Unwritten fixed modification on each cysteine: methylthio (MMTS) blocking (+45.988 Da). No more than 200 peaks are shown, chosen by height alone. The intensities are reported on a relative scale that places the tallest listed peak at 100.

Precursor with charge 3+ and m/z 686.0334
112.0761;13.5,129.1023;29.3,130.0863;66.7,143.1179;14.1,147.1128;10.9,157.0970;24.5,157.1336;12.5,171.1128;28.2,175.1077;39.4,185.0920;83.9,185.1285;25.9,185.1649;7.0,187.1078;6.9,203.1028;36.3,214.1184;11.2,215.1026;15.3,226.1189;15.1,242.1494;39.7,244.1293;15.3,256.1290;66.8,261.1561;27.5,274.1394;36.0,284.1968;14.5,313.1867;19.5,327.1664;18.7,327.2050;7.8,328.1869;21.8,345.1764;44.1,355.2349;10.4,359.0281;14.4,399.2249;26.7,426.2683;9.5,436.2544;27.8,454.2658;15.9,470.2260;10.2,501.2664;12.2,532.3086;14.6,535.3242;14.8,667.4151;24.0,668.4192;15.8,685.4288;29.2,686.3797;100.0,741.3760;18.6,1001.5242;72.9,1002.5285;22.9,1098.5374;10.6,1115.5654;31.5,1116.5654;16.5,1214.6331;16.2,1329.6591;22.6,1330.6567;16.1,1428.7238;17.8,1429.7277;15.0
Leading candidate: TTAAVALVDVNPEDKSALNK
ID confidence: 99%
Also possible: none
Calculated mass: 2055.0848 Da
Source protein: Large ribosomal subunit protein eL8 (rpl-7A, Q966C6)
Protein positions: 199-218
Order taken from the database: V5-L7, P12-K15, S16-L18
Matched peaks:
b2-H2O	185.0920
y9	1001.5242
b3-H2O	256.1290
y1-NH3	130.0863
b4	345.1764
int. AAV	242.1494
a2	175.1077
b2	203.1028
b3	274.1394
y10	1115.5654
y1-H2O	129.1023
int. AV	171.1128
y2	261.1561
int. ALVD	399.2249
int. AL	185.1285
y9 isotope	1002.5285
y12	1329.6591
int. LVD	328.1869
int. AAVA	313.1867
b4-H2O	327.1664
y13	1428.7238
y10 isotope	1116.5654
y11	1214.6331
y12 isotope	1330.6567
int. VD	215.1026
y2-NH3	244.1293
y13 isotope	1429.7277
y5	532.3086
int. VAL	284.1968
int. AV-CO	143.1179
int. AL-CO	157.1336
y9^2+	501.2664
int. VN	214.1184
y1	147.1128
y10-NH3	1098.5374
int. AVAL	355.2349
int. PEDK	470.2260
int. VD-CO	187.1078

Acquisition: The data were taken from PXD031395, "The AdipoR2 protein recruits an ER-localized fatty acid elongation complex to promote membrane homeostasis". The study covers Caenorhabditis elegans and Homo sapiens. Experimental condition: material: whole worms; genotype: HA::PAQR-2 (endogenous tag); extract: anti-HA immunoprecipitate; method: Q Exactive HF, HCD. The proteins were cleaved with trypsin. Peptide fragmentation: HCD.